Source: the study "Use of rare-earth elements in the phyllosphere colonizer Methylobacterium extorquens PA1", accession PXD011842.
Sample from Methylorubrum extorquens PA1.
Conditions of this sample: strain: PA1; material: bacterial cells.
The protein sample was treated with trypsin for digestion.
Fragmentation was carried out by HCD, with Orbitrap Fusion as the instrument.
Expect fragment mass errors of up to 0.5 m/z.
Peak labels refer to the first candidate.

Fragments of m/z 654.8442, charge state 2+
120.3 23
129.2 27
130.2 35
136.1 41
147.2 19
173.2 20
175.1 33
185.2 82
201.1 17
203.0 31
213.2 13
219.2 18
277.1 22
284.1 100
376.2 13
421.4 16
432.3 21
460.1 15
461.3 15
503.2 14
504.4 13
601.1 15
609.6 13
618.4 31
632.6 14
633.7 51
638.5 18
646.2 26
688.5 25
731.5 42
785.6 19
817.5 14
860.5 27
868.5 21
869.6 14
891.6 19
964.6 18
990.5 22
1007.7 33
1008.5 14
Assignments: 147.2: y1+, 432.3: y4+, 503.2: y5+, 618.4: y6+, 731.5: y7+, 860.5: y8+, 1007.7: y9+, 203.0: b2+, 129.2: y1-H2O+, 990.5: y9-NH3+, 185.2: b2-H2O+, 175.1: a2+, 421.4: a4+, 646.2: prec-H2O++, 120.3: immonium F, 1008.5: y9+ M+1
Proposed peptide: TTVFEIDAGGK[Carbamyl]K
Certainty: very likely
Runners-up: none close
PTMs: carbamylation on K11
Theoretical neutral mass: 1307.6721 Da
Precursor error: +1.3 ppm
Bond coverage: 8 of 11
Protein: Large ribosomal subunit protein bL25 (rplY, A9W5L4)
Location: 61-72
Species: Methylorubrum extorquens
Order not shown by the fragments: G9-K11